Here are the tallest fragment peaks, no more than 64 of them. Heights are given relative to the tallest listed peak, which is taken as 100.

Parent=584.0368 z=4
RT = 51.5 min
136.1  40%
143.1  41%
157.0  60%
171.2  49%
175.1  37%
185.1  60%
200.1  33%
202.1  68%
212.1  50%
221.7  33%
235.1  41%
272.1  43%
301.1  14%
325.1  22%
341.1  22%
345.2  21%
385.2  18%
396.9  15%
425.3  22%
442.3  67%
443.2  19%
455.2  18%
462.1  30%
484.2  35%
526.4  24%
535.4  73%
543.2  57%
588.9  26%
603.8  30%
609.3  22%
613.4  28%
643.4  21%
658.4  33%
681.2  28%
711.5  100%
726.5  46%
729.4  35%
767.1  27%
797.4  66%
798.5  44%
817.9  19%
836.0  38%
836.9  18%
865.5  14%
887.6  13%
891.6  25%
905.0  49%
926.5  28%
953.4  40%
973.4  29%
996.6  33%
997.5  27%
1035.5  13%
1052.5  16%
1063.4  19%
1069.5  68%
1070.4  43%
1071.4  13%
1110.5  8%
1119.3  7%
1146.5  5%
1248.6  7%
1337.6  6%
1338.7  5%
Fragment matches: 175.1 -> y1 +R, 345.2 -> y3 +AV, 442.3 -> y4 +P, 221.7 -> y4++, 543.2 -> y5 +T, 272.1 -> y5++, 658.4 -> y6 +D, 729.4 -> y7 +A, 1069.5 -> y10 +PGW, 535.4 -> y10++, 603.8 -> y11++ +H, 1337.6 -> y12 +M, 836.0 -> y15++ +FSV, 711.5 -> y19+++, 202.1 -> b2 +SN, 996.6 -> b9, 681.2 -> b12++ +MHP, 157.0 -> y1-H2O, 425.3 -> y4-NH3, 1052.5 -> y10-NH3, 1110.5 -> b10-NH3, 385.2 -> a4, 526.4 -> b5 or y10-H2O++, 443.2 -> y4 isotope, 997.5 -> b9 isotope, 1070.4 -> y10 isotope, 1338.7 -> y12 isotope
Assignment: SNPNIHFSVMHPGWADTPAVR - 99%
Precursor mass error: +0.4 ppm; Matched intensity: 49%; Cleavages seen: 12 of 20; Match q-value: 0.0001

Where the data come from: Taxon: Xenopus laevis. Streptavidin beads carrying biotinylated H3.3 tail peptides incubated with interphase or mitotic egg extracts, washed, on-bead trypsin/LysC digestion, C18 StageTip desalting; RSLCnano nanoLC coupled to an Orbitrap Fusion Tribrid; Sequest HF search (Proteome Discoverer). The sample was digested using trypsin. Fragmentation | HCD. Fragment masses are of low resolution, good to about 0.5 m/z.